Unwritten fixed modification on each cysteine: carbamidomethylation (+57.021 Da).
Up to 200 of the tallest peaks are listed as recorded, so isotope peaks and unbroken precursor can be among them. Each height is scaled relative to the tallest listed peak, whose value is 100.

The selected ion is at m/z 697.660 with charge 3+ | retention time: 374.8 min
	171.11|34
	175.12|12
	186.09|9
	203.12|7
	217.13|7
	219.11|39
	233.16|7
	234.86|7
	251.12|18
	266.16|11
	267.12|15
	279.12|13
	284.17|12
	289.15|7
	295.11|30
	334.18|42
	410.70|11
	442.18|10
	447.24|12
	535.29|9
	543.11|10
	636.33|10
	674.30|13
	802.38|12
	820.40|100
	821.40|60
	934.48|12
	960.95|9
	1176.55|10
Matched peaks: 171.11 b2; 186.09 AN internal; 251.12 MF-CO internal; 266.16 y2-H2O; 267.12 YM-CO internal; 279.12 MF internal; 284.17 y2; 295.11 YM internal; 334.18 b3; 410.70 y6(2+); 442.18 YMF internal; 447.24 y3; 674.30 PFEYH internal; 802.38 y6-H2O; 820.40 y6; 821.40 y6 iso1; 960.95 y15(2+); 1176.55 y9
ID: AVYMFMTANEIPFEYHK
P(correct): 90%
Modified residues: none
Calculated monoisotopic mass: 2089.9642 Da
Intensity explained: 77%
Protein: Glutathione transferase (TRIADDRAFT_64171, B3S556)
Position in protein: 17-33

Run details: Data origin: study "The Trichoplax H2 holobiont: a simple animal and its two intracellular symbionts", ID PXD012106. The sample was sourced from Trichoplax sp. H2. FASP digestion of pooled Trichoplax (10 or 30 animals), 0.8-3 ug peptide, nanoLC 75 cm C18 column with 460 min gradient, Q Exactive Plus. Digested with trypsin. Fragmented using HCD.